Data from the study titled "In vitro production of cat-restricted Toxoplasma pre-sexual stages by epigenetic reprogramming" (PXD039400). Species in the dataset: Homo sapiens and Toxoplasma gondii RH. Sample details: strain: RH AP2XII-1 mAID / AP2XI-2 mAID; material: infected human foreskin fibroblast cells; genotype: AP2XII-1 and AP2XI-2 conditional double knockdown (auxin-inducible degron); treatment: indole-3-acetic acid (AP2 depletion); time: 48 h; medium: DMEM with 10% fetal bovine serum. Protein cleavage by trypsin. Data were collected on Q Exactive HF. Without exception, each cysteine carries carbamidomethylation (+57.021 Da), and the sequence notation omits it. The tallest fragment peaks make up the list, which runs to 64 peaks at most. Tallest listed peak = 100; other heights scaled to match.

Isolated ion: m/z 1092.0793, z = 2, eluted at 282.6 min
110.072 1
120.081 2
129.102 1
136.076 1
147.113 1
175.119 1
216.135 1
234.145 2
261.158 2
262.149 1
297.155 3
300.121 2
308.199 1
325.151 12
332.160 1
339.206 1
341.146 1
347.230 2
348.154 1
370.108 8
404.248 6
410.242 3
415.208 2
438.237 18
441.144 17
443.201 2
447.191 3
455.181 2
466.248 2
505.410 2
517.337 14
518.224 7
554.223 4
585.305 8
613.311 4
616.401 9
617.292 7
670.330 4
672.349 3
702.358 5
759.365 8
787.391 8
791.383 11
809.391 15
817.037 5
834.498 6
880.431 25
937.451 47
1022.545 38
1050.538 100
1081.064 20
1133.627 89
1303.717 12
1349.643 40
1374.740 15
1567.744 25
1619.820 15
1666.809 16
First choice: AN[Ammonia-loss]GVIFSHAGIPSDFAVLGLSK (confidence 70%)
Ions assigned: 110.072 imm(H), 120.081 imm(F), 129.102 y1-H2O+, 147.113 y1+, 216.135 y2-H2O+, 234.145 y2+, 261.158 internal IF, 297.155 a4+, 300.121 internal PSD, 325.151 b4+, 347.230 y3+, 404.248 y4+, 410.242 a5+, 438.237 b5+, 443.201 internal FSHA, 447.191 internal PSDF, 517.337 y5+, 518.224 internal PSDFA, 585.305 b6+, 616.401 y6+, 617.292 internal PSDFAV, 672.349 b7+, 791.383 b8-H2O+, 809.391 b8+, 834.498 y8+, 880.431 b9+, 937.451 b10+, 1022.545 a11+, 1050.538 b11+, 1133.627 y11+, 1303.717 y13+, 1349.643 b14+, 1374.740 y14+, 1567.744 b16+, 1666.809 b17+